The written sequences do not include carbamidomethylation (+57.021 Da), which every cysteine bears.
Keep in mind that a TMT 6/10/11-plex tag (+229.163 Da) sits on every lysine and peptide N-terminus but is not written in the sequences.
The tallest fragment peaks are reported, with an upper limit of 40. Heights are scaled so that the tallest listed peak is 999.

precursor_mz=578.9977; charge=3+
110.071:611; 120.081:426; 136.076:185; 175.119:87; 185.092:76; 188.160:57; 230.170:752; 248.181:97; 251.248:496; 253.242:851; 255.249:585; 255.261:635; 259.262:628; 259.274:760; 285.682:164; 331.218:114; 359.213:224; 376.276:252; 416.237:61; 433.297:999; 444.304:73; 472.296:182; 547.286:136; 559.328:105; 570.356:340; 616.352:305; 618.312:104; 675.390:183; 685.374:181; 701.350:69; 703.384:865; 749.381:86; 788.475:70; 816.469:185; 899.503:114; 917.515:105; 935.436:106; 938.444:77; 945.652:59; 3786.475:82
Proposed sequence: EISGSITTFHGK 99%
Modified residues: only the fixed ones | Chemical formula: C72[13C]8H129N17[15N]2O23 | Calculated monoisotopic mass: 1733.9718 Da | Mass error: -0.3 ppm | Explained intensity: 54% | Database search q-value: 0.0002 | Protein: Neutral ceramidase (MGAL_10B062732, A0A8B6BSA5) | Species: Mytilus galloprovincialis | Neutral mass: 1733.971 Da | Residues the ladder does not order: T8-F9
Fragment ions:
110.071:611 immonium H; 120.081:426 immonium F; 136.076:185 n/a; 175.119:87 n/a; 185.092:76 n/a; 188.160:57 n/a; 230.170:752 intact tag; 248.181:97 n/a; 251.248:496 n/a; 253.242:851 n/a; 255.249:585 n/a; 255.261:635 n/a; 259.262:628 n/a; 259.274:760 n/a; 285.682:164 y3^2; 331.218:114 a1; 359.213:224 b1; 376.276:252 y1; 416.237:61 n/a; 433.297:999 y2; 444.304:73 a2; 472.296:182 b2; 547.286:136 n/a; 559.328:105 b3; 570.356:340 y3; 616.352:305 b4; 618.312:104 n/a; 675.390:183 a5; 685.374:181 b5-18; 701.350:69 n/a; 703.384:865 b5; 749.381:86 n/a; 788.475:70 a6; 816.469:185 b6; 899.503:114 b7-18; 917.515:105 b7; 935.436:106 n/a; 938.444:77 n/a; 945.652:59 n/a; 3786.475:82 n/a

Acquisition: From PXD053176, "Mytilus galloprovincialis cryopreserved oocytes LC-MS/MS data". The sample was taken from Mytilus galloprovincialis. Cleavage enzyme: trypsin. Instrument: LTQ Orbitrap Elite.